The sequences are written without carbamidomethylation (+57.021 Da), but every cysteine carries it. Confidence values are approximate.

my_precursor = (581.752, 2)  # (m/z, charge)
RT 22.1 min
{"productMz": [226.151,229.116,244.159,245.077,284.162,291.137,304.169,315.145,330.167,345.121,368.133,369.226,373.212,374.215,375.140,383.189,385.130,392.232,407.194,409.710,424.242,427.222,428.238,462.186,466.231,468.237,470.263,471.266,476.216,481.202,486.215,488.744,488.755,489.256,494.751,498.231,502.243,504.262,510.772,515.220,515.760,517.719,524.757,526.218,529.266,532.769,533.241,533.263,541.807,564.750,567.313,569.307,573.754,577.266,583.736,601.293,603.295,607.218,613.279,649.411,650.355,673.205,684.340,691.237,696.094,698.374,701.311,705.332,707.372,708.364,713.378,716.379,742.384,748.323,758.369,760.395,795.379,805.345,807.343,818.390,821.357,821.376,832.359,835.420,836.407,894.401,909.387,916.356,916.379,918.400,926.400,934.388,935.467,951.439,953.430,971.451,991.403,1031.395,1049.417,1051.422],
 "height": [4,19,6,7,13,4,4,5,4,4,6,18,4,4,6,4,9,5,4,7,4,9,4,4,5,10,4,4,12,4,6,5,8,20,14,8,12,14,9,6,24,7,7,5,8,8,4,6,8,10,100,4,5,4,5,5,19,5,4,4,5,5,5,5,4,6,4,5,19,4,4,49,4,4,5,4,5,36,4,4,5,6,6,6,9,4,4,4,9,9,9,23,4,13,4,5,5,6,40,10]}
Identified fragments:
- 373.212: y3+
- 470.263: y4+
- 567.313: y5+
- 284.162: y5++
- 748.323: y6+
- 805.345: y7+
- 934.388: y8+
- 1049.417: y9+
- 229.116: b2+
- 650.355: y6-H3PO4+
- 707.372: y7-H3PO4+
- 836.407: y8-H3PO4+
- 916.379: y8-H2O+
- 951.439: y9-H3PO4+
- 1031.395: y9-H2O+
- 476.216: y9-H3PO4++
- 821.376: b8-H3PO4+
- 330.167: a3+
- 532.769: p-H3PO4++
Matches:
1. LDEGT[Phospho]PPEPK 99%
PTMs: phosphorylation on T5; Calculated mass: 1161.4955 Da; Bonds covered: 7 of 9; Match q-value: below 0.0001; Precursor neutral mass: 1161.489 Da

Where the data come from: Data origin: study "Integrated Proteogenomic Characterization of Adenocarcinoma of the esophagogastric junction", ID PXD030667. The sample was obtained from Homo sapiens. Digestion was done with trypsin. MS/MS acquired on autoflex.